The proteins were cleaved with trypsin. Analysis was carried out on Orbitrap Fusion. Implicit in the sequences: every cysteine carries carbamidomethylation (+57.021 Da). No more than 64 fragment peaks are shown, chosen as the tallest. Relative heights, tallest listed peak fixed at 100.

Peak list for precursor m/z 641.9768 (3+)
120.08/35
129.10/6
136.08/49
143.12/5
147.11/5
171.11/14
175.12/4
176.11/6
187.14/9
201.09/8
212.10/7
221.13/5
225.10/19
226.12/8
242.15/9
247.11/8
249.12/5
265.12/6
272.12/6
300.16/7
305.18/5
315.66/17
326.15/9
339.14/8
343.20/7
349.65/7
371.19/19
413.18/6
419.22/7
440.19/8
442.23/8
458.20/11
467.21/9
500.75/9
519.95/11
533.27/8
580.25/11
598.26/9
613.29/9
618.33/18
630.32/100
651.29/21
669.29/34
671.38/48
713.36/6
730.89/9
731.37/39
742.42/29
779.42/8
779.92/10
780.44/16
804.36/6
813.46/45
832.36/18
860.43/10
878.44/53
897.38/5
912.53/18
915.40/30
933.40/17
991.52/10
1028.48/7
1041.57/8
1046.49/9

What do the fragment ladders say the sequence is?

The precursor ion at m/z 641.9768 carries charge 3+, so its neutral mass is 1922.909 Da.

Reading the y ions from the C-terminus, with water plus a proton (19.018) as the start:
y1 147.11: +128.09 = K
y3 305.18: +158.07 = tentatively A + S, or G + T, order unknown
y4 419.22: +114.04 = N
y5 533.27: +114.05 = N
y6 630.32: +97.05 = P
y7 731.37: +101.05 = T
y8 878.44: +147.07 = F
y9 991.52: +113.08 = L/I
Going from the last y ion to the whole peptide (MH+): 932.40 = a gap (residues unknown)

Beginning at a proton (1.007), read the b ions from the N-terminus:
b2 225.10: +224.09 = tentatively H + S, order unknown
b3 339.14: +114.04 = N
b4 440.19: +101.05 = T
b6 598.26: +158.07 = tentatively A + S, or G + T, order unknown
b7 669.29: +71.03 = A
b8 832.36: +163.07 = Y
b9 933.40: +101.04 = T
b10 1046.49: +113.09 = L/I

What the steps support is (224.09 Da)NT(158.07 Da)AYTLFTPNN(158.07 Da)K; they leave the rest open. Any L could be I.

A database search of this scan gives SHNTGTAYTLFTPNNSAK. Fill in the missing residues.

224.09: SH, 224.091 by calculation
158.07: GT, 158.069 by calculation
158.07: SA, 158.069 by calculation
Calculated mass 1922.912 Da; observed 1922.909 Da.

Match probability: 0.99
Interpreted peaks: {"120.08": "imm F", "129.10": "y1-H2O", "136.08": "imm Y", "147.11": "y1", "212.10": "internal PN", "221.13": "internal FT-CO", "225.10": "b2", "247.11": "internal YT-H2O", "249.12": "internal FT", "265.12": "internal YT", "305.18": "y3", "315.66": "y6²⁺", "326.15": "b7-H2O²⁺", "339.14": "b3", "413.18": "internal PNNS", "419.22": "y4", "440.19": "b4", "458.20": "b9-H2O²⁺", "467.21": "b9²⁺", "533.27": "y5", "580.25": "b6-H2O", "598.26": "b6", "613.29": "y6-NH3", "630.32": "y6", "651.29": "b7-H2O", "669.29": "b7", "713.36": "y7-H2O", "731.37": "y7", "804.36": "a8", "832.36": "b8", "860.43": "y8-H2O", "878.44": "y8", "915.40": "b9-H2O", "933.40": "b9", "991.52": "y9", "1028.48": "b10-H2O", "1046.49": "b10"}